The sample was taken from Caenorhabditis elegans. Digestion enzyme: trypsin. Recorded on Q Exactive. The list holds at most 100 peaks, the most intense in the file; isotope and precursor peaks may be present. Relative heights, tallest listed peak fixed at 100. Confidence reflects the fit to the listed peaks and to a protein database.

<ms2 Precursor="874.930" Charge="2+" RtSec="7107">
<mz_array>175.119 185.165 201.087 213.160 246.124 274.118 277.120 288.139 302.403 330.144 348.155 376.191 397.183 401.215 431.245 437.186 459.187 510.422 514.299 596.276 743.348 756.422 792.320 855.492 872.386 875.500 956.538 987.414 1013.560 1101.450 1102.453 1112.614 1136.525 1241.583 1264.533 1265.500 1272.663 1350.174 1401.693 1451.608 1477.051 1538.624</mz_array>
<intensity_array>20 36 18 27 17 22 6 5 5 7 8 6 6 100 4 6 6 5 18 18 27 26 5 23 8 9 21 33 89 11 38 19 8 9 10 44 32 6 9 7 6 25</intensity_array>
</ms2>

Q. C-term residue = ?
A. Arginine, i.e. R.

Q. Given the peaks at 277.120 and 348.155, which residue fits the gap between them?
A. A residue mass of 71.037, that of alanine (A), matches the observed gap of 71.035.

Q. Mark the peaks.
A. 175.12 is y1, 401.22 is y3, 514.30 is y4, 756.42 is y6, 855.49 is y7, 956.54 is y8, 1013.56 is y9, 1112.61 is y10, 1272.66 is y11, 1401.69 is y12, 277.12 is b2, 348.16 is b3, 330.14 is b3-H2O, 459.19 is b4-H2O, 201.09 is AE internal

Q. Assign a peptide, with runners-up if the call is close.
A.
#1 EFAEC(cam)VGTVELIPER (confident, 99%)

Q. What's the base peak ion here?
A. The identity of the m/z 401.215 peak is y3: the last 3 residues (PER), charge 1+.

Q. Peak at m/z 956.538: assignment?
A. Identity of m/z 956.538: y8 - the last 8 residues (TVELIPER), charge 1+.